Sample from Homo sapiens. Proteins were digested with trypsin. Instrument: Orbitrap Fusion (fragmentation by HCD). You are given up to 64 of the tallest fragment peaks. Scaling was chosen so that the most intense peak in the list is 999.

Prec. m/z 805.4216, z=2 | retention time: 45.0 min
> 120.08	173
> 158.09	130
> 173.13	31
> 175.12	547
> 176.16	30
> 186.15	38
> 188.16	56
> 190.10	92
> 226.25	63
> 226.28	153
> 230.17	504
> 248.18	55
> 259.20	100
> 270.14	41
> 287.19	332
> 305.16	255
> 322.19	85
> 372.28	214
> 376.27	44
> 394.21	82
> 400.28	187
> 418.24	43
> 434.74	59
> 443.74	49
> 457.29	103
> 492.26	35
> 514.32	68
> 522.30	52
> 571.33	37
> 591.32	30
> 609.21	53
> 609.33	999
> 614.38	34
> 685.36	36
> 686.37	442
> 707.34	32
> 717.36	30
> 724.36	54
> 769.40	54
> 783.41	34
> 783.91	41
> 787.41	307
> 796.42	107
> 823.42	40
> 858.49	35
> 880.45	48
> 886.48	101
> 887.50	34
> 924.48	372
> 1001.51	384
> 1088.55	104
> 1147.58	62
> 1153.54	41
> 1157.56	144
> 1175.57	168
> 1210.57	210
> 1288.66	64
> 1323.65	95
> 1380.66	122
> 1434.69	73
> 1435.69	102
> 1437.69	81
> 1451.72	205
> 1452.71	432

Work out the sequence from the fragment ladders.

Neutral precursor mass: 1608.829 Da, from m/z 805.4216 at charge 2+.

y series, read from the C-terminus, starting from water plus a proton (19.018):
y1 175.12: +156.10 = R
y2 322.19: +147.07 = F
y4 522.30: +200.11 = possibly L/I + S, or T + V (order not shown)
y5 609.33: +87.03 = S
y6 724.36: +115.03 = D
y8 924.48: +200.12 = possibly L/I + S, or T + V (order not shown)
y? 1153.54: +229.06 = possibly D + N (order not shown)
y? 1210.57: +57.03 = G
y? 1323.65: +113.08 = L/I
Interval from the last y ion to the full peptide (MH+): 286.19 = G with the terminal +229.16

From a start of one proton (1.007), the b ions read from the N-terminal end:
b1 287.19: +286.18 = G with the terminal +229.16
b2 400.28: +113.09 = L/I
b3 457.29: +57.01 = G
b4 514.32: +57.03 = G
b5 571.33: +57.01 = G
b6 686.37: +115.04 = D
b7 787.41: +101.04 = T
b8 886.48: +99.07 = V
b9 1001.51: +115.03 = D
b11 1175.57: +174.06 = possibly S + S
b12 1288.66: +113.09 = L/I
From the last b ion to the whole peptide (MH+, less water): 303.17 = possibly F + R (order not shown)

Given the precursor mass, the b ion at 1175.57 and the y ion at 522.30 break bonds that are 87.03 apart: S

[+229.1629]-GLGGGDTVDSSIFR matches; calculated mass 1608.831 Da. The masses do not tell L from I, so that choice is not read from the ladders.

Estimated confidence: almost certain, 99%
Peaks accounted for: [(175.12, "y1 +R"), (322.19, "y2 +F"), (522.30, "y4 +SI"), (609.33, "y5 +S"), (724.36, "y6 +D"), (924.48, "y8 +TV"), (1153.54, "y11 +GGD"), (1210.57, "y12 +G"), (1323.65, "y13 +L"), (287.19, "b1 +[+229.1629]-G"), (400.28, "b2 +L"), (457.29, "b3 +G"), (514.32, "b4 +G"), (571.33, "b5 +G"), (686.37, "b6 +D"), (787.41, "b7 +T"), (886.48, "b8 +V"), (1001.51, "b9 +D"), (1175.57, "b11 +SS"), (1288.66, "b12 +I"), (158.09, "y1-NH3"), (305.16, "y2-NH3"), (418.24, "y3-NH3"), (591.32, "y5-H2O"), (707.34, "y6-NH3"), (769.40, "b7-H2O"), (1157.56, "b11-H2O"), (259.20, "a1"), (372.28, "a2"), (796.42, "p-H2O²⁺"), (120.08, "imm(F)"), (230.17, "cleaved tag")]